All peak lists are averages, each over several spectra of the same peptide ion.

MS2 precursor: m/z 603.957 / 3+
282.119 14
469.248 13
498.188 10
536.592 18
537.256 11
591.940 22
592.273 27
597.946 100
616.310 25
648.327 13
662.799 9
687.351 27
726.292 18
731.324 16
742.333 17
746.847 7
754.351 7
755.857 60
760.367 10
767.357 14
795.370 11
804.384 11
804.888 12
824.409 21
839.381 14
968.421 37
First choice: W[+15.9949]PSEVELEHAFHQGK, probability 0.90
Theoretical neutral mass: 1808.8482 Da
Residues the ladder does not order: S3-E8, H12-K15
Annotated peaks: 469.248 [y4] | 616.310 [y5] | 687.351 [y6] | 824.409 [y7] | 755.857 [y13++] | 804.384 [y14++] | 536.592 [y14+++] | 746.847 [y13-H2O++] | 282.119 [b2-H2O] | 498.188 [b4-H2O] | 726.292 [b6-H2O] | 839.381 [b7-H2O] | 968.421 [b8-H2O] | 597.946 [parent-H2O+++] | 804.888 [y14++ isotope]

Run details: Derived from Zea mays. Fragmentation used: CID.